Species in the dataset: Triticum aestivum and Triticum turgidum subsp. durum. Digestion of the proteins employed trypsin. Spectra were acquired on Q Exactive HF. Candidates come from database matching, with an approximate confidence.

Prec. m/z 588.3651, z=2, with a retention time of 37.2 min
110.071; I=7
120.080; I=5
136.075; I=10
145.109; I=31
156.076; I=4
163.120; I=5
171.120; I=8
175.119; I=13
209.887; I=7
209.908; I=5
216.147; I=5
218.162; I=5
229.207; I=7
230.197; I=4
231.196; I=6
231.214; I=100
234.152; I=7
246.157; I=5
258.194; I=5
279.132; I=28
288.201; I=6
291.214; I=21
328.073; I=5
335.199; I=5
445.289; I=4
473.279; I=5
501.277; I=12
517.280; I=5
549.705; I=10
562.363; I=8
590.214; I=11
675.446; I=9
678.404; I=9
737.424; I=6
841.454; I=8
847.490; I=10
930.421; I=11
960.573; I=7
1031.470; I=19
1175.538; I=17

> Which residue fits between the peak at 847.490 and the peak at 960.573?
The interval measures 113.083 and matches leucine or isoleucine (L/I), residue mass 113.084.

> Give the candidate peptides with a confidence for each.
[iTRAQ4plex]-ALGDLTGIK[iTRAQ4plex] (99%)

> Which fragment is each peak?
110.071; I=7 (n/a)
120.080; I=5 (n/a)
136.075; I=10 (n/a)
145.109; I=31 (tag ion)
156.076; I=4 (n/a)
163.120; I=5 (n/a)
171.120; I=8 (n/a)
175.119; I=13 (n/a)
209.887; I=7 (n/a)
209.908; I=5 (n/a)
216.147; I=5 (b1)
218.162; I=5 (n/a)
229.207; I=7 (n/a)
230.197; I=4 (n/a)
231.196; I=6 (n/a)
231.214; I=100 (n/a)
234.152; I=7 (n/a)
246.157; I=5 (n/a)
258.194; I=5 (n/a)
279.132; I=28 (n/a)
288.201; I=6 (n/a)
291.214; I=21 (y1)
328.073; I=5 (n/a)
335.199; I=5 (n/a)
445.289; I=4 (n/a)
473.279; I=5 (a4)
501.277; I=12 (b4)
517.280; I=5 (n/a)
549.705; I=10 (n/a)
562.363; I=8 (y4)
590.214; I=11 (n/a)
675.446; I=9 (y5)
678.404; I=9 (n/a)
737.424; I=6 (n/a)
841.454; I=8 (n/a)
847.490; I=10 (y7)
930.421; I=11 (n/a)
960.573; I=7 (y8)
1031.470; I=19 (n/a)
1175.538; I=17 (n/a)

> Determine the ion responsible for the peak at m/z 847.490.
For m/z 847.490, the assignment is y7: the last 7 residues (GDLTGIK), charge 1+.

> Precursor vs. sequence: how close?
The mass error is -0.7 ppm, as the calculated m/z is 588.3655.

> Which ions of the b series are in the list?
b1 and b4.

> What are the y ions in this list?
y1, y4, y5, y7 and y8.